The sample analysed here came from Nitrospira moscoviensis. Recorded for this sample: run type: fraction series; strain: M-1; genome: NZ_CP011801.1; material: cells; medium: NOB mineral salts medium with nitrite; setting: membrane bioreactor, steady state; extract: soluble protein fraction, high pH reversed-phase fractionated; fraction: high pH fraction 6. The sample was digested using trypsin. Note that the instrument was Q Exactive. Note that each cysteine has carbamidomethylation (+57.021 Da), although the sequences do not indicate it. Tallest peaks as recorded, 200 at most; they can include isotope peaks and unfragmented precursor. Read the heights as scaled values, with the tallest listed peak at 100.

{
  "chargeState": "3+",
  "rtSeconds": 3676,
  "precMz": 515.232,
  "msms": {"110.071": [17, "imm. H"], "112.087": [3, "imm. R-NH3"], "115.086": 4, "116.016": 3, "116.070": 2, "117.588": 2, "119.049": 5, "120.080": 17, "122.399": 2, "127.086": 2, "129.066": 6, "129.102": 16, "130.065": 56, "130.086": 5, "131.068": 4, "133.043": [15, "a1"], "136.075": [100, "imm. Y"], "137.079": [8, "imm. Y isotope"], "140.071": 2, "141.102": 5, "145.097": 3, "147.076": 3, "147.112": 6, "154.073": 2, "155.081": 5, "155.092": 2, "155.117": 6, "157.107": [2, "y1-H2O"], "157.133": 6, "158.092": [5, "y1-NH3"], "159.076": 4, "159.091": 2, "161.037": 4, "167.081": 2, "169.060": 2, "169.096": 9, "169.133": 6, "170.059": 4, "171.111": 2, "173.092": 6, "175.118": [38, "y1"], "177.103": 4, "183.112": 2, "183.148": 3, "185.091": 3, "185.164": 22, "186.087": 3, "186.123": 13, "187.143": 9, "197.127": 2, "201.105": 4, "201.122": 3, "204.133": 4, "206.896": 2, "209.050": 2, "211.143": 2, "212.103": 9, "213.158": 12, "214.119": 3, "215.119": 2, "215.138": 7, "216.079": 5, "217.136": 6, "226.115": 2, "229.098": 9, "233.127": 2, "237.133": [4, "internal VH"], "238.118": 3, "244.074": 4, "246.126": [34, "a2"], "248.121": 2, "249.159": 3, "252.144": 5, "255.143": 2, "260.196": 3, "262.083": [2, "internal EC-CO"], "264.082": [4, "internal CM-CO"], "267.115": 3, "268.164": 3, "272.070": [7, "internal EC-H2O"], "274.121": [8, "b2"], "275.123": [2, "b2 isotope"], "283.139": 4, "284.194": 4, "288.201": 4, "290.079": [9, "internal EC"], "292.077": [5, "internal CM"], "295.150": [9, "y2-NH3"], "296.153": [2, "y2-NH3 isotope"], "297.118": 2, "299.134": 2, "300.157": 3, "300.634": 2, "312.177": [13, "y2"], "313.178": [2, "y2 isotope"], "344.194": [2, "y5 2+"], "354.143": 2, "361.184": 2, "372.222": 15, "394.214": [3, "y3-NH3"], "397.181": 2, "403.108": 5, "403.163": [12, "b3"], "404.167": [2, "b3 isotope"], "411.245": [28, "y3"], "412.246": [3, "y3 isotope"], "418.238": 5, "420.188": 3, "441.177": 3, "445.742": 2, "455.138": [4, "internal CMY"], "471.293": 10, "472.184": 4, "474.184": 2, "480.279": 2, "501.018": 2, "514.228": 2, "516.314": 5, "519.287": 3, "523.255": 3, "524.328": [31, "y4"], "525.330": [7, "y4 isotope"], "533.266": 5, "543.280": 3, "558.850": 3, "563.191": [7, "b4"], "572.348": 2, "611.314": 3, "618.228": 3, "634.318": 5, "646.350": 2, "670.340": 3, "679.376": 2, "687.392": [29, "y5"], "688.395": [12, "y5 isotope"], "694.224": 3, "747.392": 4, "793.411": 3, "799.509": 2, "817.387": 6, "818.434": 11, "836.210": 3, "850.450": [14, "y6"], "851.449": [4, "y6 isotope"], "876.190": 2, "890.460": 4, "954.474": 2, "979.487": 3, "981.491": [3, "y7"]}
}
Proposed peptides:
1. CLECMYYLVHR 0.99
PTMs: only the fixed ones
Explained intensity: 46%
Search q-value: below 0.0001
Protein match: Uncharacterized protein (NITMOv2_1641, A0A088ND26)
Measured neutral mass: 1542.674 Da
Order not fixed by the main ion series: C1-L2
Probable second peptide in the scan: VLAIDFPAGK, charge 2, m/z 515.80; its peaks: y1 147.112, y2 204.133, b2 213.158, b3 284.194, y4 372.222, y5 519.287, y6 634.318, y8 818.434